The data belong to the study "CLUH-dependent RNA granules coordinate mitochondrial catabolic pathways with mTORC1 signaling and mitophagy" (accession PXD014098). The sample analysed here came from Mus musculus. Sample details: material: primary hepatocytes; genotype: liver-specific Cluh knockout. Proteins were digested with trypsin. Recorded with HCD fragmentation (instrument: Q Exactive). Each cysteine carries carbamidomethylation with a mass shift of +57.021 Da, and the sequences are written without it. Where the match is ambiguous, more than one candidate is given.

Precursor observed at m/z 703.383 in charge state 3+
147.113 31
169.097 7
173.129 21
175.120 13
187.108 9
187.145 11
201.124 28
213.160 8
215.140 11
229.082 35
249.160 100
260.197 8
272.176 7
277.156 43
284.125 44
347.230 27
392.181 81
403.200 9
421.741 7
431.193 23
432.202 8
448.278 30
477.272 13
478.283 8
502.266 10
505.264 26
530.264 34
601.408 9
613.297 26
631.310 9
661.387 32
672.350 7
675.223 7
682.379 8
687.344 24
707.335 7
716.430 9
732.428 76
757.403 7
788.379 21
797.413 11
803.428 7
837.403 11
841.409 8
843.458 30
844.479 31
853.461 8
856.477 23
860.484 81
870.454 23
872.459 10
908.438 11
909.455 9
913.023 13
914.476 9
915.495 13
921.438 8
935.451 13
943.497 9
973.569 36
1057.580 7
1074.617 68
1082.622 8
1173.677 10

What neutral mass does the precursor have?
Subtract 1.00728 from the m/z and multiply the result by 3: 2107.127 Da.

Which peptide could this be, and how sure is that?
{"YIDIPADFVTLQANVTSIK": "99%"}

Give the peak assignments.
147.11 = y1 | 260.20 = y2 | 347.23 = y3 | 448.28 = y4 | 661.39 = y6 | 732.43 = y7 | 860.48 = y8 | 973.57 = y9 | 1074.62 = y10 | 1173.68 = y11 | 277.16 = b2 | 392.18 = b3 | 505.26 = b4 | 788.38 = b7 | 935.45 = b8 | 843.46 = y8-NH3 | 421.74 = y8-H2O++ | 478.28 = y9-H2O++ | 1057.58 = y10-NH3 | 249.16 = a2 | 477.27 = a4 | 169.10 = int PA | 173.13 = int VT-CO | 187.15 = int TL-CO | 201.12 = int VT | 215.14 = int TL | 284.13 = int PAD | 431.19 = int PADF | 530.26 = int PADFV | 631.31 = int PADFVT

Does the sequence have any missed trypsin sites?
None were missed.

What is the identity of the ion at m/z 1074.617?
For m/z 1074.617, the assignment is y10: the last 10 residues (TLQANVTSIK), charge 1+.

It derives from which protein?
2-hydroxyacyl-CoA lyase 1 (Hacl1, Q9QXE0), residues 170 to 188.